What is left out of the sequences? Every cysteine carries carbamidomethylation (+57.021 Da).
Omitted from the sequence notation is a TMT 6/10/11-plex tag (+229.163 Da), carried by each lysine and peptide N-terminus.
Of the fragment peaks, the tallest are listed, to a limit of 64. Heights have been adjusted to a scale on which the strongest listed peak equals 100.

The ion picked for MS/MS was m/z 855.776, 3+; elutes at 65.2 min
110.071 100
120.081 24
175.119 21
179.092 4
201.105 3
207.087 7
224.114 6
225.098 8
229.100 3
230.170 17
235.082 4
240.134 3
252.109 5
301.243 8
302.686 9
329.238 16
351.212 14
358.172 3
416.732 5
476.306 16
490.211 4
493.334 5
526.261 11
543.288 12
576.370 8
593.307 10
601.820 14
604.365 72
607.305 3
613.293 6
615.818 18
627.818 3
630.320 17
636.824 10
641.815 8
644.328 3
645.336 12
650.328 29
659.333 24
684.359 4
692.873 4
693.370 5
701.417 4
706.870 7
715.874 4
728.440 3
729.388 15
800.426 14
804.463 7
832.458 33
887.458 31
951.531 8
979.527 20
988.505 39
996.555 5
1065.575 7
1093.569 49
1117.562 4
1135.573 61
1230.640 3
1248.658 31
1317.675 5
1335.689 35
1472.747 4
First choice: VFQPMFNHSIFTSAVSPAAER
Reliability: very strong
Mods: only the fixed ones | Chemical formula: C114[13C]4H178N29[15N]O32S | Calculated monoisotopic mass: 2564.3049 Da | Explained intensity: 86% | Neutral mass: 2564.306 Da
Peak assignments: 110.07 imm(H); 120.08 imm(F); 175.12 y1; 201.11 PM-CO internal; 207.09 HS-H2O internal; 224.11 NH-CO internal; 225.10 HS internal; 229.10 PM internal; 230.17 intact tag; 240.13 PAA internal; 252.11 NH internal; 301.24 a1; 329.24 b1; 358.17 y3-NH3; 476.31 b2; 490.21 PMFN internal; 526.26 y5-NH3; 543.29 y5; 576.37 a3; 604.37 b3; 607.31 b8-NH3(2+); 613.29 y6-NH3; 615.82 b8(2+); 630.32 y6; 650.33 b9-H2O(2+); 659.33 b9(2+); 701.42 b4; 706.87 b10-H2O(2+); 715.87 b10(2+); 729.39 y7; 800.43 y8; 804.46 a5; 832.46 b5; 887.46 y9; 951.53 a6; 979.53 b6; 988.51 y10; 1065.58 a7; 1093.57 b7; 1117.56 y11-H2O; 1135.57 y11; 1248.66 y12; 1335.69 y13; 1472.75 y14

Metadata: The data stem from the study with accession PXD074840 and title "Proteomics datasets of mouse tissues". Sample species: Mus musculus. Experimental condition: strain: C57BL/6N; sex: male and female mixed in TMT set. Digested with trypsin. MS2 spectra: HCD, acquired on Orbitrap Exploris 240.